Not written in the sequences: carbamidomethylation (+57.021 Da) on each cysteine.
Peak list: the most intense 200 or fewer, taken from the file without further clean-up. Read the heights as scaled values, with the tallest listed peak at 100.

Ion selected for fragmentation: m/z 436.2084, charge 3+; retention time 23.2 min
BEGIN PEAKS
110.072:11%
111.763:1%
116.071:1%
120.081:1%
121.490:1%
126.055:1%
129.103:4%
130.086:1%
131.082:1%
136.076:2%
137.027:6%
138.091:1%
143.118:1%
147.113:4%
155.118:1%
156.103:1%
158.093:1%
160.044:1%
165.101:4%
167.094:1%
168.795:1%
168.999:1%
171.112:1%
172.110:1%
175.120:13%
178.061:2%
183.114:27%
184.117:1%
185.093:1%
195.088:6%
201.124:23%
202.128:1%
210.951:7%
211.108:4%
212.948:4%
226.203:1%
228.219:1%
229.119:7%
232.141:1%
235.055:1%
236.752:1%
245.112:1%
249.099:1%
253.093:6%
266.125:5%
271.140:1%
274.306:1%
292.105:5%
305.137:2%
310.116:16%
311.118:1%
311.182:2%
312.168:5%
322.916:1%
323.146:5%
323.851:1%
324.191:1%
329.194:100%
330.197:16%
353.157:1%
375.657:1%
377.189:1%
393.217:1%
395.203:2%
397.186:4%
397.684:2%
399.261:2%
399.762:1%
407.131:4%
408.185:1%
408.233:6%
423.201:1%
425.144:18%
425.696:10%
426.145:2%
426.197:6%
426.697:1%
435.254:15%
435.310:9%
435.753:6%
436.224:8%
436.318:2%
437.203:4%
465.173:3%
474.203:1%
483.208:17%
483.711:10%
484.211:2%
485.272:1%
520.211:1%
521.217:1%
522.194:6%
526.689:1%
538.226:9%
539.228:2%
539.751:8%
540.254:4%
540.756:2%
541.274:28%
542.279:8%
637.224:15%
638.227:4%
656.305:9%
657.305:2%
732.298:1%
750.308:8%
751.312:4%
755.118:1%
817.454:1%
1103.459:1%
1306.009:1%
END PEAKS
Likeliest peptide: EVLDGHDPDPGR - secure
Elemental formula: C54H83N17O21; Calculated monoisotopic mass: 1305.5949 Da; Cleavages seen: 9 of 11; Neutral mass: 1305.603 Da; Residues the ladder does not order: E1-V2, P8-D9
Explained peaks: Imm-H = 110.072, y1-NH3 = 158.093, y3(2+) = 165.101, int GH-CO = 167.094, y1 = 175.120, int GH = 195.088, a2 = 201.124, a2 13C = 202.128, b2-H2O = 211.108, b2 = 229.119, y2 = 232.141, int HD = 253.093, y5(2+) = 271.140, int DGH = 310.116, int DGH 13C = 311.118, y3-H2O = 311.182, y3-NH3 = 312.168, b3-H2O = 324.191, y3 = 329.194, y3 13C = 330.197, y7(2+) = 397.186, y7(2+) 13C = 397.684, int LDGH = 423.201, int DGHD = 425.144, y8(2+) = 425.696, int DGHD 13C = 426.145, y8(2+) 13C = 426.197, y8(2+) 13C2 = 426.697, int HDPD = 465.173, y9-H2O(2+) = 474.203, y9(2+) = 483.208, y9(2+) 13C = 483.711, y9(2+) 13C2 = 484.211, y10(2+) = 539.751, y10(2+) 13C = 540.254, y10(2+) 13C2 = 540.756, y5 = 541.274, y5 13C = 542.279, y6 = 656.305, y6 13C = 657.305

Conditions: Source organism: Homo sapiens. Ions fragmented via HCD.